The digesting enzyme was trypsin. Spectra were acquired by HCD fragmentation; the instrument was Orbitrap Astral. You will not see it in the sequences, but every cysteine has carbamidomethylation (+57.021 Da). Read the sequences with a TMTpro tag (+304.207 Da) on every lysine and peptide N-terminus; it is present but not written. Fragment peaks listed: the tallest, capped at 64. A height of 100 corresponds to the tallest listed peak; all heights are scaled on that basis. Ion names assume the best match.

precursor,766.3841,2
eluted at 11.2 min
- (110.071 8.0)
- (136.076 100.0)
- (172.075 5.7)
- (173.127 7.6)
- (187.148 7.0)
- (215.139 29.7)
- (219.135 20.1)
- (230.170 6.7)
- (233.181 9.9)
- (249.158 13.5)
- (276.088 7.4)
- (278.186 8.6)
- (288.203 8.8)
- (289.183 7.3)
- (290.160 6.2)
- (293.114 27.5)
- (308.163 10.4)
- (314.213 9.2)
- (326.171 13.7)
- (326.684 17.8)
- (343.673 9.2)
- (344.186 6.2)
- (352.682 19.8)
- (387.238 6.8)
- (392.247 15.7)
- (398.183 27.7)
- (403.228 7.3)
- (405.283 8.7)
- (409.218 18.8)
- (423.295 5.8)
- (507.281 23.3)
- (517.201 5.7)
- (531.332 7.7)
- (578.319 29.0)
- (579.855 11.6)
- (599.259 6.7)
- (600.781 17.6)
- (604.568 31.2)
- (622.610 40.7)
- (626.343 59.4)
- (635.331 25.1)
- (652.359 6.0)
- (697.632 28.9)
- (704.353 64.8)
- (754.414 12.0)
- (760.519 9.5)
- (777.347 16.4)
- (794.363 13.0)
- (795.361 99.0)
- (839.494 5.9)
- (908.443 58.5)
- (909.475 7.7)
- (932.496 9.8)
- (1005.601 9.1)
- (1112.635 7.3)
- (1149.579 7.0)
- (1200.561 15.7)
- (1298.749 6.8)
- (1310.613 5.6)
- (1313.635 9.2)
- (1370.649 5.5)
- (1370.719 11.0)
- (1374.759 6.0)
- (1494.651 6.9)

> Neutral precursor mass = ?
1530.754 Da, found by subtracting 1.00728 from the m/z and multiplying the difference by 2.

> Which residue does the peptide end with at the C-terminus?
The residue is valine (V).

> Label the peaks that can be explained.
y2 +TV at 219.14, b1 +S at 392.25, b2 +D at 507.28, b3 +A at 578.32, b4 +G at 635.33, b5 +C at 795.36, b6 +L at 908.44, b8 +YE at 1200.56, b9 +L at 1313.64, y3-H2O at 314.21, b5-H2O at 777.35, Imm-Y at 136.08

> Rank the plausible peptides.
- SDAGCLYELTV, probability 99%

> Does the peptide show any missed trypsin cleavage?
Missed sites: 0.

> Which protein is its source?
F-box only protein 2 (FBXO2, Q9UK22), residues 211 to 221.

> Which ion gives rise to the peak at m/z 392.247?
The ion b1 gives the peak at m/z 392.247; it corresponds to the first residue (S), charge 1+.